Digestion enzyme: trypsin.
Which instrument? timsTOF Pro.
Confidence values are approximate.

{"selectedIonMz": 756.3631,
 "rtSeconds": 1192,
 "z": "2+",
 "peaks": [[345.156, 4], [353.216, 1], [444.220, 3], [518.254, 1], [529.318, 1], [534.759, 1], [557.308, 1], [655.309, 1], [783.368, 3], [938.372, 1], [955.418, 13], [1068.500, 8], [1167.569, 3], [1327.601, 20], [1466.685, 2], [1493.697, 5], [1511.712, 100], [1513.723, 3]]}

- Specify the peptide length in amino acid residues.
  Length: 13 residues.

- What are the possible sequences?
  {"AIC(+57.02)VLGDQHDIDR": "99%"}

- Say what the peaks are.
  345.156 = b3, 444.220 = b4, 518.254 = y4, 534.759 = y9++, 557.308 = b5, 655.309 = y5, 783.368 = y6, 955.418 = y8, 1068.500 = y9, 1167.569 = y10, 1327.601 = y11, 1511.712 = parent

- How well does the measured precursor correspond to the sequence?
  By calculation the m/z is 756.3672, which means an error of -5.4 ppm.

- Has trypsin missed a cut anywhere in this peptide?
  Missed cleavages: none.